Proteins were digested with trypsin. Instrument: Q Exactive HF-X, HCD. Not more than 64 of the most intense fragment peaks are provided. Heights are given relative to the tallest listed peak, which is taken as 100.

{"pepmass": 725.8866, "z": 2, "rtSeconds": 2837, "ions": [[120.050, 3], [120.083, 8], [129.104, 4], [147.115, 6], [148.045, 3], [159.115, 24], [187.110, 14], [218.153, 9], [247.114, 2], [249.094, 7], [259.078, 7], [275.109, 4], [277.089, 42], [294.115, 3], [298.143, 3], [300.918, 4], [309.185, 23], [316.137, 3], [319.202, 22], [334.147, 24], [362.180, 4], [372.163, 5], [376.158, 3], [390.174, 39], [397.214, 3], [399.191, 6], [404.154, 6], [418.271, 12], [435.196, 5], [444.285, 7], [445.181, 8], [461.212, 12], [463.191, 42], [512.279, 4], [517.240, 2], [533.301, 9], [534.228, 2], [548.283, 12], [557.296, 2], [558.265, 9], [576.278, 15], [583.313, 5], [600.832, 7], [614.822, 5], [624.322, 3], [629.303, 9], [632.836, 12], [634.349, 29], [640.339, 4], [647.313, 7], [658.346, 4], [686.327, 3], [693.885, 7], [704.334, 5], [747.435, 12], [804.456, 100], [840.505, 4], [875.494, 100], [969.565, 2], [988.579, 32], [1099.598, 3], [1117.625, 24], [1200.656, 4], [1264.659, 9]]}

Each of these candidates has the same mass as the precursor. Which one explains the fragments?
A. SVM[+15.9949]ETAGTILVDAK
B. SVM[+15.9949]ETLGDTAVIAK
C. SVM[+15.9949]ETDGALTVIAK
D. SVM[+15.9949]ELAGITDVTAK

SVM[+15.9949]ELAGITDVTAK, listed as D. The b and y ion matches total 9 for A, 9 for B, 9 for C and 19 for D.

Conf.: firm, 99%
What each peak is:
y1 147.115
y2 218.153
y3 319.202
y4 418.271
y5 533.301
y6 634.349
y7 747.435
y8 804.456
y9 875.494
y10 988.579
y11 1117.625
y12 1264.659
y12^2+ 632.836
b2 187.110
b3 334.147
b4 463.191
b5 576.278
b6 647.313
b7 704.334
y1-H2O 129.104
y12-CH4SO 1200.656
y12-CH4SO^2+ 600.832
y12-NH3^2+ 624.322
b3-H2O 316.137
b4-CH4SO 399.191
b4-H2O 445.181
b5-CH4SO 512.279
b5-H2O 558.265
b6-CH4SO 583.313
b6-H2O 629.303
b7-CH4SO 640.339
b7-H2O 686.327
a2 159.115
a4 435.196
a5 548.283
p-CH4SO^2+ 693.885
internal VM[+15.9949] 247.114
internal M[+15.9949]E-CO 249.094
internal M[+15.9949]E-H2O 259.078
internal M[+15.9949]E 277.089
internal M[+15.9949]EL-H2O 372.163
internal VM[+15.9949]E 376.158
internal M[+15.9949]EL 390.174
internal M[+15.9949]ELA 461.212